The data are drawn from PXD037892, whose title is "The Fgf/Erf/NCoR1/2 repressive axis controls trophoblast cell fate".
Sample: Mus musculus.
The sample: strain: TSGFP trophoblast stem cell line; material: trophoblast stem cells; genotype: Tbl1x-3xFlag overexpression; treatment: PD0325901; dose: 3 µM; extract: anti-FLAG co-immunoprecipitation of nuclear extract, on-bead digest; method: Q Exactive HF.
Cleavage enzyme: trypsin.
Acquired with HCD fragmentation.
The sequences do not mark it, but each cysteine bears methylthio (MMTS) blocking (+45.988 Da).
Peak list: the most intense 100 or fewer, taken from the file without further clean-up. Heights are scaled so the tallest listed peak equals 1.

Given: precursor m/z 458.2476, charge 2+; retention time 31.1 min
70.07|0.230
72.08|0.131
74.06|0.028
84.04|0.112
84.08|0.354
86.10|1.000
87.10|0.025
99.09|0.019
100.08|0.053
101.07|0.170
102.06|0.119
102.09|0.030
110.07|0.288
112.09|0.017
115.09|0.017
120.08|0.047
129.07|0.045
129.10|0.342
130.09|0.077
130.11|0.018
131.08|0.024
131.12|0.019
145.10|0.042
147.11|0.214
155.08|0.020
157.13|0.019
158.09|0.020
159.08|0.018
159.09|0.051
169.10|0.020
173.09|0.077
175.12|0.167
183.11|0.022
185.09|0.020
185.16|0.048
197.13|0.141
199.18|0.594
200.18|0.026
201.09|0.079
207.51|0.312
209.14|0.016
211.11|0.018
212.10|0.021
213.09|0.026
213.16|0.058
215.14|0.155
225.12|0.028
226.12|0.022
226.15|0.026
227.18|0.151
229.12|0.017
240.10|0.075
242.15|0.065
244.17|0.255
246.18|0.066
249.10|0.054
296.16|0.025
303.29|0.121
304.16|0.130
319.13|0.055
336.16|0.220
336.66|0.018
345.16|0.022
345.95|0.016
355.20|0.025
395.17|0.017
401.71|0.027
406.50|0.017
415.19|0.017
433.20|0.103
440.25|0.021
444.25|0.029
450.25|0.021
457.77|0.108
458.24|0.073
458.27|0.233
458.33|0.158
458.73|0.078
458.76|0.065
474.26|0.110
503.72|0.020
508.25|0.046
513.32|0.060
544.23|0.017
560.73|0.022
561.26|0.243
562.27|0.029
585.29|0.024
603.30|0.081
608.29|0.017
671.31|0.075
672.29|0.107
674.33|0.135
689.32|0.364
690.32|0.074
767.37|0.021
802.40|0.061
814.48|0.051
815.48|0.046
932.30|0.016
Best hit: LLQQEER
Estimated probability: 0.99
Close rivals: none found
PTMs: none
Elemental formula: C38H66N12O14
Precursor mass error: -1.6 ppm
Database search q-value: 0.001
From protein: Nucleolar protein 10 (Nol10, Q5RJG1)
Residues: 566-572
Observed mass: 914.481 Da
Order not shown by the fragments: none
Matched peaks:
imm. E-H2O	84.04
imm. L/I	86.10
imm. L/I M+1	87.10
imm. Q	101.07
imm. E	102.06
imm. R-NH3	112.09
y1-NH3	158.09
y1	175.12
a2	199.18
a2 M+1	200.18
b2	227.18
y2	304.16
y5-H2O²⁺	336.16
y5-H2O²⁺ M+1	336.66
y5²⁺	345.16
y6²⁺	401.71
y3-H2O	415.19
y3	433.20
y4-NH3	544.23
y4	561.26
y4 M+1	562.27
y5-H2O	671.31
y5-NH3	672.29
y5	689.32
y5 M+1	690.32
y6	802.40